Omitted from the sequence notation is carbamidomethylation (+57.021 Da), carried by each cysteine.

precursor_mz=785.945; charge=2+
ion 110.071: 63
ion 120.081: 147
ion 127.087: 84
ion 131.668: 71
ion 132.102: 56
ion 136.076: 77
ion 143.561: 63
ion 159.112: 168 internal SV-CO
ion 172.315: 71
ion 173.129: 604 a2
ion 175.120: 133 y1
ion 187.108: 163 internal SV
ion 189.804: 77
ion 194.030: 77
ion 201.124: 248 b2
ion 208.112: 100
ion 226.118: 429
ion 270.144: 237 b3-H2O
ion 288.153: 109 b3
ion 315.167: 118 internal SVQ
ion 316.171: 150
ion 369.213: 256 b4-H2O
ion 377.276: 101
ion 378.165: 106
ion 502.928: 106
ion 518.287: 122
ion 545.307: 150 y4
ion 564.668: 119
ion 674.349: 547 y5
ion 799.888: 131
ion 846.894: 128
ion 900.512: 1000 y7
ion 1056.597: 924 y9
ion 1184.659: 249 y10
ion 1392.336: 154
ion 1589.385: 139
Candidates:
* SISVQGVILEEQLR (confidence 99%)
Modifications: none; Theoretical neutral mass: 1569.8726 Da; Bond coverage: 8 of 13; Organism: Homo sapiens; Neutral mass: 1569.875 Da; Order not fixed by the main ion series: S1-I2, G6-V7, E11-L13

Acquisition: This sample is of Homo sapiens origin. The peptides come from proteins digested with trypsin. The experiment used HCD for fragmentation.